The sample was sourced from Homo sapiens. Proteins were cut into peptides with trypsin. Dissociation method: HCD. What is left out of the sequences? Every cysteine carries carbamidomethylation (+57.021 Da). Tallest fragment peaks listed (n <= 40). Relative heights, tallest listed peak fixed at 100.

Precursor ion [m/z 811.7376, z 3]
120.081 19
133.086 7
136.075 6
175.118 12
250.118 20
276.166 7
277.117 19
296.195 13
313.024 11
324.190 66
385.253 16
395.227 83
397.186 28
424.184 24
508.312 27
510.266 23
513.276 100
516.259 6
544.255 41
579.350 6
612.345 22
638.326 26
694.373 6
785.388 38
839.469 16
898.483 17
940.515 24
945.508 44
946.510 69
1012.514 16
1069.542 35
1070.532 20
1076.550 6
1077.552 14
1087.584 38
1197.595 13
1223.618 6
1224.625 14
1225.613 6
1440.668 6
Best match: [Gln->pyro-Glu]-QVIALADAVEENQGNLFQSFTR
ID confidence: near certain
Modified residues: cyclisation to pyroglutamate on the N-terminus
Formula: C107H165N29O36
Mass error: -2.6 ppm
Protein match: Protein PTHB1 (BBS9, Q3SYG4)
Protein positions: 705-726
Protein's organism: Homo sapiens
Precursor neutral mass: 2432.191 Da
What each peak is:
mz,ion
120.081,F immonium
175.118,y1
276.166,y2
296.195,a3
324.190,b3
395.227,b4
508.312,b5
510.266,y4
579.350,b6
638.326,y5
694.373,b7
785.388,y6
898.483,y7
1012.514,y8
1069.542,y9
1197.595,y10
1440.668,y12
Probable second peptide in the scan: FEFIFTNLVPGSPR (2+), giving b2 277.117, b3 424.184, y5 513.276, y6 612.345, y8 839.469, y9 940.515, y10 1087.584